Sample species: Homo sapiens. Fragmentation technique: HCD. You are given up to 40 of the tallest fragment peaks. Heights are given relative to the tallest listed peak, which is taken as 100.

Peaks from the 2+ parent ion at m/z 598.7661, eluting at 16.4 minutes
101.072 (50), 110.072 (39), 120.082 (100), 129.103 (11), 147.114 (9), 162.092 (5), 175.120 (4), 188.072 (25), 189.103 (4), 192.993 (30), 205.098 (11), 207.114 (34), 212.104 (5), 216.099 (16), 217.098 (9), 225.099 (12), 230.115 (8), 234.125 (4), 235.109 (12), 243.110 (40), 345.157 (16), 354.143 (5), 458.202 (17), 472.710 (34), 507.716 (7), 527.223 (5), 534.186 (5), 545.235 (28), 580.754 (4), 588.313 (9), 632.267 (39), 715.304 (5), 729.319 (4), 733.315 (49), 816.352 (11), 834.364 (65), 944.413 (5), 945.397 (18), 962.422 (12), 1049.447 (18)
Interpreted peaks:
- y2 +HS, 243.110
- y4 +SQ, 458.202
- y5 +S, 545.235
- y6 +S, 632.267
- y7 +T, 733.315
- y8 +T, 834.364
- y9 +Q, 962.422
- y10 +S, 1049.447
- b2 +FS, 235.109
- y2-H2O, 225.099
- y3-NH3, 354.143
- y5-H2O, 527.223
- y7-H2O, 715.304
- y8-H2O, 816.352
- y9-H2O, 944.413
- y9-NH3, 945.397
- y9-H2O^2+, 472.710
- b2-H2O, 217.098
- b3-H2O, 345.157
- a2, 207.114
- QT-H2O internal, 212.104
- SQ internal, 216.099
- QT internal, 230.115
- imm Q, 101.072
- imm H, 110.072
- imm F, 120.082
Top hit: FSQTTSSSQHS (99%)
Mods: none | Chemical formula: C48H73N15O21 | Backbone bonds with an ion: 8 of 10 | Observed mass: 1195.518 Da